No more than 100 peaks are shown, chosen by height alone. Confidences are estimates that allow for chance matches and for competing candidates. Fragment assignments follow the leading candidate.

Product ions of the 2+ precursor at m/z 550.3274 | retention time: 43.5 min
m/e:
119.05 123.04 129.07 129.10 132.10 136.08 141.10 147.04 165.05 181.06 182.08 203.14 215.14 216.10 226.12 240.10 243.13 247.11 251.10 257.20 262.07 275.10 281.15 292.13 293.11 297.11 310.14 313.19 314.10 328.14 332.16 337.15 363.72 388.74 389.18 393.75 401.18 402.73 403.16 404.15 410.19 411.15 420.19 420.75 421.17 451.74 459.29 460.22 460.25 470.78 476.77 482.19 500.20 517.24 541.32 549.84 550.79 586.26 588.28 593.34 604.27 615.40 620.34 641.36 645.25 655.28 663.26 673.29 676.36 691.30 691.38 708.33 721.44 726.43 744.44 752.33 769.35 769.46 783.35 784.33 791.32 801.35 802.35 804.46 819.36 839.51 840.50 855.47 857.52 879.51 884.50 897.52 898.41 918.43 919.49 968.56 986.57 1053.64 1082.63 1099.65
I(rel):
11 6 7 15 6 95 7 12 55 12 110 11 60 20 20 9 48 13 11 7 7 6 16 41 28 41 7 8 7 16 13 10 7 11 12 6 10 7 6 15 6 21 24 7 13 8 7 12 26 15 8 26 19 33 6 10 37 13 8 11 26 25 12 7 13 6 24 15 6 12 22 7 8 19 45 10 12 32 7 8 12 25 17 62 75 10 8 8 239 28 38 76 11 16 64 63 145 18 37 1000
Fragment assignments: y1 +L 132.10, y2 +A 203.14, y4 +KQ 459.29, y5 +R 615.40, y6 +E 744.44, y7 +L 857.52, y8 +E 986.57, b2 +LE 243.13, b5 +LER 641.36, b6 +K 769.46, b7 +Q 897.52, b8 +A 968.56, y3-H2O 313.19, y6-H2O 726.43, y6-H2O++ 363.72, y7-H2O 839.51, y7-NH3 840.50, y7-NH3++ 420.75, b7-H2O 879.51, a2 215.14, prec-H2O++ 541.32, prec 1099.65
Best candidate: LELERKQAL
Conf.: strong, 85%
Lower-ranked matches: LELKERQIA (very weak, 10%); LELLRGSQAI (very weak, 5%)
More than one peptide fits the precursor and some of the fragments.
Precursor mass error: +0.5 ppm
Bonds covered: 8 of 8
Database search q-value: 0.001
Organism: Homo sapiens
Order taken from the database: none
Apparently also in the isolation window: KKYAEALDY/2 at m/z 550.79, with y1 182.08, b2 257.20, y2 297.11, y3 410.19, b5 620.34, b6 691.38, b7 804.46, b8 919.49

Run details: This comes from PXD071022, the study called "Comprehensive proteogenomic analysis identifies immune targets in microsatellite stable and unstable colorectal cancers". The material is from Homo sapiens. HLA class I immunopeptidomics of primary colorectal tumours was combined with matched RNA-seq. The aim was to find tumour-associated and aberrantly expressed tumour-specific antigens, and to test whether microsatellite-stable tumours are antigen poor compared with microsatellite-unstable ones. Each tumour gave one immunoprecipitation, injected twice. Sample conditions: material: primary tumor tissue (colon); clinical group: colorectal adenocarcinoma; extract: HLA class I peptides (W6/32 immunoprecipitation). Digestion protocol: none (no protease). Tandem mass spectra were obtained on Orbitrap Ascend.